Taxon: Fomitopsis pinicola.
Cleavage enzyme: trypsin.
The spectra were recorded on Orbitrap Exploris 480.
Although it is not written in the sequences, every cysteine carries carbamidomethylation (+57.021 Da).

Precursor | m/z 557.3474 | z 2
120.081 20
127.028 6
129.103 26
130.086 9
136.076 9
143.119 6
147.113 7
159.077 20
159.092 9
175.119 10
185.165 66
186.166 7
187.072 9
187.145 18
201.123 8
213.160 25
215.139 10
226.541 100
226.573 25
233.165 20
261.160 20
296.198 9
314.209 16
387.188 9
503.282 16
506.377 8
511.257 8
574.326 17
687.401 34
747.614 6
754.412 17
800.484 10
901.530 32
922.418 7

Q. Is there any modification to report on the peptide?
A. None.

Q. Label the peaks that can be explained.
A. y1 +K at 147.11, y4 +VQE at 503.28, y5 +A at 574.33, y6 +L at 687.40, y7 +I at 800.48, y8 +T at 901.53, b2 +LV at 213.16, b3 +T at 314.21, y1-H2O at 129.10, y1-NH3 at 130.09, y3-NH3 at 387.19, b3-H2O at 296.20, a2 at 185.17, internal TI-CO at 187.15, internal VT at 201.12, internal TI at 215.14

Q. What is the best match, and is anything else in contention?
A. LVTILAVQEK
Confidence in the match: near certain, 99%